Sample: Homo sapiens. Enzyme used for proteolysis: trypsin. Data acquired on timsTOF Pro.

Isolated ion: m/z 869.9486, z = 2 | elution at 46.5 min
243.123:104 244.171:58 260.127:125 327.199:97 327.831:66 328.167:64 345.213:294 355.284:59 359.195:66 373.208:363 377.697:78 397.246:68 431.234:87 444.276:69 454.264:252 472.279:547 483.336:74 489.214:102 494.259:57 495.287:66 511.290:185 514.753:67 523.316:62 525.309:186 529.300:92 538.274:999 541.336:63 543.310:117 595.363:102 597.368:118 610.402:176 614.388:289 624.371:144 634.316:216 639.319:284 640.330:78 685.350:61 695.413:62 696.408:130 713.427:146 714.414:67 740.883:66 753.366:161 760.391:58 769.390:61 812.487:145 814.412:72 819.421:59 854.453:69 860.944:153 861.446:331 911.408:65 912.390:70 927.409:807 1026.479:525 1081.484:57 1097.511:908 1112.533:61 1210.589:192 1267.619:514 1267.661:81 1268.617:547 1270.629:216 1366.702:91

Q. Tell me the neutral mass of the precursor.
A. 1737.883 Da, from (m/z − 1.00728) × 2.

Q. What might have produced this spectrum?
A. TTGLVGLAVC[Propionamide]NTPHER
Reliability: almost certain

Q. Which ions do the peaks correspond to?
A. 260.13 is b3; 345.21 is a4; 373.21 is b4; 454.26 is b5-H2O; 472.28 is b5; 489.21 is internal-VC[Propionamide]NT; 511.29 is b6-H2O; 529.30 is b6; 538.27 is y4; 624.37 is b7-H2O; 634.32 is y11^2; 639.32 is y5; 695.41 is b8-H2O; 713.43 is b8; 753.37 is y6; 760.39 is y14-NH3^2; 812.49 is b9; 819.42 is y15^2; 860.94 is prec-H2O^2; 861.45 is prec-NH3^2; 927.41 is y7; 1026.48 is y8; 1097.51 is y9; 1210.59 is y10; 1267.62 is y11; 1268.62 is y11+i; 1366.70 is y12

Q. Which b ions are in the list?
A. b3, b4, b5, b6, b8 and b9.

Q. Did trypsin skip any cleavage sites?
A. Zero missed sites.

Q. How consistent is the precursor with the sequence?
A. Calculated m/z 869.9489 implies an error of -0.3 ppm.